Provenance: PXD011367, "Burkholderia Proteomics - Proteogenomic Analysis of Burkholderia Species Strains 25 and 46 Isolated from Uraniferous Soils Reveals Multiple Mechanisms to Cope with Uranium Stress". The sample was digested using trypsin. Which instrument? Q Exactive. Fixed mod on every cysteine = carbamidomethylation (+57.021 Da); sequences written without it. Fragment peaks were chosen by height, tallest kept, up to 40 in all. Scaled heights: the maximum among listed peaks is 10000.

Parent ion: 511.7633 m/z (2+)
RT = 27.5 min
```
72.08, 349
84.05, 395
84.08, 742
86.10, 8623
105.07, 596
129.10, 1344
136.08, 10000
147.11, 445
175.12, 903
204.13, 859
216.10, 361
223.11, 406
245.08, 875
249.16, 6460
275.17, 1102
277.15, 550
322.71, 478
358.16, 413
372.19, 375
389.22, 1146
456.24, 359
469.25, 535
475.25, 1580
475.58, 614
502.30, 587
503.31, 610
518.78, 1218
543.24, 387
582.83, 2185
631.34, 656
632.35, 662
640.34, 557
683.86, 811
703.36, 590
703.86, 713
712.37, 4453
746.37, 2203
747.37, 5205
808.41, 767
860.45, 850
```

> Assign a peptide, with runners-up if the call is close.
YIDELNAGK
Assignment confidence: firm
Also possible: none

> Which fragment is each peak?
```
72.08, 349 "none"
84.05, 395 "imm(E-H2O)"
84.08, 742 "imm(K-NH3)"
86.10, 8623 "imm(L/I)"
105.07, 596 "none"
129.10, 1344 "y1-H2O+"
136.08, 10000 "imm(Y)"
147.11, 445 "y1+"
175.12, 903 "none"
204.13, 859 "y2+"
216.10, 361 "none"
223.11, 406 "none"
245.08, 875 "internal-DE"
249.16, 6460 "a2+"
275.17, 1102 "y3+"
277.15, 550 "b2+"
322.71, 478 "none"
358.16, 413 "internal-IDE"
372.19, 375 "y4-NH3+"
389.22, 1146 "y4+"
456.24, 359 "none"
469.25, 535 "none"
475.25, 1580 "none"
475.58, 614 "none"
502.30, 587 "y5+"
503.31, 610 "none"
518.78, 1218 "none"
543.24, 387 "none"
582.83, 2185 "none"
631.34, 656 "y6+"
632.35, 662 "none"
640.34, 557 "none"
683.86, 811 "none"
703.36, 590 "none"
703.86, 713 "none"
712.37, 4453 "none"
746.37, 2203 "y7+"
747.37, 5205 "none"
808.41, 767 "none"
860.45, 850 "none"
```

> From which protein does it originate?
Fructose-1,6-bisphosphatase class 1 (fbp, A0AB74DCR4, Burkholderia ubonensis), residues 224 to 232.

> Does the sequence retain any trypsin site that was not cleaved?
None were missed.

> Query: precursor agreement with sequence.
+3.9 ppm, based on a calculated m/z of 511.7613.